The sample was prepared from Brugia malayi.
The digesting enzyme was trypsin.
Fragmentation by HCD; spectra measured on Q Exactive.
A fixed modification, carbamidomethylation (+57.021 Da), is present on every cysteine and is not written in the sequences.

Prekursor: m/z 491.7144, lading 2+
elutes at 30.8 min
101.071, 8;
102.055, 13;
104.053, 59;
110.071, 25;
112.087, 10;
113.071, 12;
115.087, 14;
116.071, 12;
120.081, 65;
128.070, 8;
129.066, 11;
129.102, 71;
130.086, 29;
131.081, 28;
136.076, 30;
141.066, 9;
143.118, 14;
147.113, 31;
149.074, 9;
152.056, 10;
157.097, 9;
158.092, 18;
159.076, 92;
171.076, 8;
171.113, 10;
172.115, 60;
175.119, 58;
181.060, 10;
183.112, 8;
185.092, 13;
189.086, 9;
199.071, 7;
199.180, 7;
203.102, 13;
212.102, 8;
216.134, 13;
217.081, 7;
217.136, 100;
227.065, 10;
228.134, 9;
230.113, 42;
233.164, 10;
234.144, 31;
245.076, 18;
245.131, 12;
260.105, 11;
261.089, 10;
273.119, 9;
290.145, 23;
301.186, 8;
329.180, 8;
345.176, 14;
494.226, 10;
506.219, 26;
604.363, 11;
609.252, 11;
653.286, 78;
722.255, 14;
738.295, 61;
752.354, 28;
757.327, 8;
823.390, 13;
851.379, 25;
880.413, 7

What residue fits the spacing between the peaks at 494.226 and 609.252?
The gap comes to 115.026. The residue that fits is aspartate (D), residue mass 115.027.

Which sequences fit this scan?
  MIEDMESK (prob. 99%)

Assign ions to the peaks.
a2 (217.14) | y1-H2O (129.10) | y6 (738.30) | immonium M (104.05) | y1 (147.11) | y2 (234.14) | y1-NH3 (130.09) | y7 (851.38) | y3-H2O (345.18) | y2-H2O (216.13) | immonium E (102.06) | b2 (245.13) | y5 (609.25) | y4 (494.23)

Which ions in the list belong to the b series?
b2.